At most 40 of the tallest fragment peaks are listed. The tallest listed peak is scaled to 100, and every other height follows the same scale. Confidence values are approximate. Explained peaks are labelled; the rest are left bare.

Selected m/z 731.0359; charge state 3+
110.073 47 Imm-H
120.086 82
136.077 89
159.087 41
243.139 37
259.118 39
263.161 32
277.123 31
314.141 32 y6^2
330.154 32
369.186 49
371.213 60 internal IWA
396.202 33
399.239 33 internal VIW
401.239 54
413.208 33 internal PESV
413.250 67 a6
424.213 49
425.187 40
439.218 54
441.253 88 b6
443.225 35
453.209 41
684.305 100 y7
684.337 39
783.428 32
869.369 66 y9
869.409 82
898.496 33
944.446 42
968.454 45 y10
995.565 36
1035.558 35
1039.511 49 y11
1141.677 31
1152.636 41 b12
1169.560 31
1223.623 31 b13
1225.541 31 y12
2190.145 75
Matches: {"AAGAGLPESVIWAVNAGGEAHVD": 0.90}
Molecular formula: C96H147N27O32; Bonds covered: 7 of 22; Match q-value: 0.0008; Source protein: Malectin (MLEC, Q14165); Species: Homo sapiens

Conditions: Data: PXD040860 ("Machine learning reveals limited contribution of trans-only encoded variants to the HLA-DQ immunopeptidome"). The biological source of the sample is Homo sapiens. Sample details: run type: fraction series; strain: IHW09063; material: HLA-homozygous B lymphoblastoid cells; medium: RPMI with 15% fetal bovine serum and sodium pyruvate; extract: HLA-DQ-bound peptides (SPVL3 antibody affinity eluate); fraction: RP-HPLC fraction 25. Digestion: none; peptides measured without protease treatment. Tandem mass spectra were obtained on TripleTOF 5600.